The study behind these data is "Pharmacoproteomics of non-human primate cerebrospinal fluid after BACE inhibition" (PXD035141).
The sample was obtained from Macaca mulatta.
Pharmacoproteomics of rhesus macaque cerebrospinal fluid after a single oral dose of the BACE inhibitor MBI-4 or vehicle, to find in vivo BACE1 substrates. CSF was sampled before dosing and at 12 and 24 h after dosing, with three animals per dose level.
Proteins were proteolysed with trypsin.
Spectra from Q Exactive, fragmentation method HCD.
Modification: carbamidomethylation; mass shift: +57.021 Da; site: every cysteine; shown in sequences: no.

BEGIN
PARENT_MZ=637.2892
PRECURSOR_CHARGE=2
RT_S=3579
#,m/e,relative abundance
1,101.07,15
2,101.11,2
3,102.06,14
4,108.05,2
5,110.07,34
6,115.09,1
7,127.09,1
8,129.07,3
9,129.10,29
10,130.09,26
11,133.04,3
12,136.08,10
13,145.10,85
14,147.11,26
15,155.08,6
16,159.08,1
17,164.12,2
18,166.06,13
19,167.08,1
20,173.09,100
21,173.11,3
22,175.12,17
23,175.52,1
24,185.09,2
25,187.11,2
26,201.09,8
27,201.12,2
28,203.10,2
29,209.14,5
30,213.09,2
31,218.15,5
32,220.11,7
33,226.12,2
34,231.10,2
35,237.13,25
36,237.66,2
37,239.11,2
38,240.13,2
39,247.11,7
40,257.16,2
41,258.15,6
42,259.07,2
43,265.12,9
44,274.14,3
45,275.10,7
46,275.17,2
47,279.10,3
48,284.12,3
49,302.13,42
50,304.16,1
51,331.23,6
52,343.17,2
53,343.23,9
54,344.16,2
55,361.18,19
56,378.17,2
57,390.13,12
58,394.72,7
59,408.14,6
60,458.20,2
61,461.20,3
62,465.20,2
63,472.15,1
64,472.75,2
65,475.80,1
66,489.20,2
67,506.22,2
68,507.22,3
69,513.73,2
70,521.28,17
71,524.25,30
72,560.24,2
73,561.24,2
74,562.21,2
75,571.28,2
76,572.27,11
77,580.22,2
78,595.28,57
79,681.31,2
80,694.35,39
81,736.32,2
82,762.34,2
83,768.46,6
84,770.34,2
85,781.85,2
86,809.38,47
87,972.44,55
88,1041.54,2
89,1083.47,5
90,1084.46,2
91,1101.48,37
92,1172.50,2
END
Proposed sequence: TAEYDVAYGER
ID confidence: confident
PTMs: none | Molecular formula: C55H80N14O21 | Cleavages seen: 9 of 10 | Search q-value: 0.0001 | Neutral mass: 1272.564 Da
Identified fragments:
| m/z | ion |
|---|---|
| 102.06 | immonium E |
| 136.08 | immonium Y |
| 145.10 | a2 |
| 155.08 | b2-18 |
| 173.09 | b2 |
| 175.12 | y1 |
| 201.09 | int AE |
| 274.14 | a3 |
| 279.10 | int YD |
| 284.12 | b3-18 |
| 302.13 | b3 |
| 304.16 | y2 |
| 343.17 | y3-18 |
| 344.16 | y3-17 |
| 361.18 | y3 |
| 378.17 | int YDV |
| 390.13 | int EYD-18 |
| 408.14 | int EYD |
| 465.20 | b4 |
| 507.22 | y4-17 |
| 524.25 | y4 |
| 562.21 | b5-18 |
| 580.22 | b5 |
| 595.28 | y5 |
| 694.35 | y6 |
| 809.38 | y7 |
| 972.44 | y8 |
| 1083.47 | y9-18 |
| 1084.46 | y9-17 |
| 1101.48 | y9 |